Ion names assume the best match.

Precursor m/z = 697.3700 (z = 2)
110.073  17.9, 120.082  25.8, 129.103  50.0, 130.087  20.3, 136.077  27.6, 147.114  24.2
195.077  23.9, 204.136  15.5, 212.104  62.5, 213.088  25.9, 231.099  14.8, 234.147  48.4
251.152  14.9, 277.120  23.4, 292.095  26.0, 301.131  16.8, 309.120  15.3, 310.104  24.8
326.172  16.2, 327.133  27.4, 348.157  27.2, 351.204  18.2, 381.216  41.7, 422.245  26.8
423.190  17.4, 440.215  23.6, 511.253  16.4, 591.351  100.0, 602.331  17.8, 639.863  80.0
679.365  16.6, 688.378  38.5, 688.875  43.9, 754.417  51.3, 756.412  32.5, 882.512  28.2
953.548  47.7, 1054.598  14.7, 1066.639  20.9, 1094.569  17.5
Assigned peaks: y_1 +K 147.114 | y_2 +S 234.147 | y_3 +F 381.216 | y_5 +PL 591.351 | y_6 +Y 754.417 | y_7 +K 882.512 | y_8 +A 953.548 | y_9 +L 1066.639 | y_11^2 +PD 639.863 | b_2 +NP 212.104 | b_3 +D 327.133 | b_4 +L 440.215 | b_5 +A 511.253 | y_1-H2O 129.103 | y_1-NH3 130.087 | b_2-NH3 195.077 | b_3-H2O 309.120 | b_3-NH3 310.104 | b_4-NH3 423.190 | precursor-NH3^2 688.378 | internal PD 213.088 | internal PDL 326.172 | immonium F 120.082 | immonium Y 136.077 | precursor-NH3^2 isotope 688.875
Leading candidate: NPDLAKYPLFSK at M+1 90%
Mods: none | Calculated monoisotopic mass: 1391.7449 Da | Bond coverage: 10 of 11 | Protein: tRNA wybutosine-synthesizing protein 5 (TYW5, A2RUC4) | Protein positions: 202-213 | Species: Homo sapiens | Measured neutral mass: 1392.725 Da (M+1 peak) | Stretches of unproven order: P8-L9

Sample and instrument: The sample material stems from Homo sapiens. Which fragmentation method? HCD.